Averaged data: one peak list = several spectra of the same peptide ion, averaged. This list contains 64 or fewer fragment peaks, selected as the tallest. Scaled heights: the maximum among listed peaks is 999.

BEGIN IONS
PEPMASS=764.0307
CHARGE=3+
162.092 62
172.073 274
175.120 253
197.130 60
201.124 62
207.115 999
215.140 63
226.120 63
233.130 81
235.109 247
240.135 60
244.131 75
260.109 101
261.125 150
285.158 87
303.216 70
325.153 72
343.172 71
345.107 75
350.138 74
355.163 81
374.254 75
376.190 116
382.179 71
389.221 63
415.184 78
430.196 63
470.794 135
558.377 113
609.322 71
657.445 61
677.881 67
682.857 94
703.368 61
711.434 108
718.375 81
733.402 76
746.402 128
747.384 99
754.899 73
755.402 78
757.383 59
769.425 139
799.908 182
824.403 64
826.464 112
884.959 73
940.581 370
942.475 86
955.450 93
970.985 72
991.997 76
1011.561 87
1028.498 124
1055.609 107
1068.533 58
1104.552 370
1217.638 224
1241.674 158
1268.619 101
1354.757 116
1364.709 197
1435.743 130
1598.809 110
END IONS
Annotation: y1 at 175.12; y2 at 303.22; y6 at 711.43; y7 at 826.46; y9 at 1104.55; y10 at 1217.64; y10++ at 609.32; y11 at 1364.71; y11++ at 682.86; y12 at 1435.74; y12++ at 718.38; y13 at 1598.81; y13++ at 799.91; y15++ at 884.96; y16++ at 942.48; y17++ at 970.99; y18++ at 1028.50; b2 at 235.11; b3 at 350.14; a2 at 207.12; DGDG internal at 345.11; YAF internal at 382.18
Proposed peptides:
  SFDGDGIYAFLYDDTAHVKR 99%
PTMs: none | Elemental formula: C104H148N26O33 | Theoretical neutral mass: 2289.0702 Da | Share of listed intensity explained: 48% | Bonds covered: 13 of 19 | Residues whose order the peaks leave open: S1-F2, G6-I7, Y12-D13, T15-V18

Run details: Taxonomy: Escherichia coli. Fragmentation: HCD.